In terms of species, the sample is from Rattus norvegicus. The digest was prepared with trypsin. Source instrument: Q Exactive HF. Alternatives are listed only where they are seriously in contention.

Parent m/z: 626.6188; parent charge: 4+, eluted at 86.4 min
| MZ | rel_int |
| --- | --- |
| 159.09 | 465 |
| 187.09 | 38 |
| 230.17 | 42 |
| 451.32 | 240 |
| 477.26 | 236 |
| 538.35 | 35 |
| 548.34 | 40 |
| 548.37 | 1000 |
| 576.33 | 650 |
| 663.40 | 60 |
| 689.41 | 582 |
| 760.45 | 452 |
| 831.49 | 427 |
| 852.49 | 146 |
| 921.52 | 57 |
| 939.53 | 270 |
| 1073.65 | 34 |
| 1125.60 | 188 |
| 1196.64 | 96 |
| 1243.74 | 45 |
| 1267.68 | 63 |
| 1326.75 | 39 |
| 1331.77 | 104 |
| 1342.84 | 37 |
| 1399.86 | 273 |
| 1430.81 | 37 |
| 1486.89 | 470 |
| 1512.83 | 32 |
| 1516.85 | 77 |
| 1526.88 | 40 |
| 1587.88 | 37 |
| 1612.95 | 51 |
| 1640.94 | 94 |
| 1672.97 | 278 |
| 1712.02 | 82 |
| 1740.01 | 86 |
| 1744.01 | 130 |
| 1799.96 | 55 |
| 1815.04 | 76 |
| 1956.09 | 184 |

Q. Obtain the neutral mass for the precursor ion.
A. 2502.446 Da, which is the difference m/z − 1.00728 multiplied by 4.

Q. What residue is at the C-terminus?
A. K (lysine).

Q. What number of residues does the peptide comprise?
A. A total of 18 residues.

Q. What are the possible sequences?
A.
#1 (+304.21)-GDVLAAWSGIRPLVTDPK(+304.21) 0.99

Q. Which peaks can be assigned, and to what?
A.
ion	m/z
imm W	159.09
y1	451.32
b2	477.26
a3	548.34
y2	548.37
b3	576.33
y3	663.40
b4	689.41
b5	760.45
b6	831.49
y7	1073.65
y9	1342.84
y10	1399.86
b11	1430.81
y11	1486.89
a13	1612.95
b13	1640.94
y12	1672.97
a14	1712.02
b14	1740.01
y13	1744.01
y14	1815.04
b16	1956.09

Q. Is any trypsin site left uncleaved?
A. Zero missed sites.

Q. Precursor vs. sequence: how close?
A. Calc. m/z 626.6187, error +0.2 ppm.

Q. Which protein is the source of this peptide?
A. Glycerol-3-phosphate dehydrogenase, mitochondrial (Gpd2, P35571), residues 392 to 409.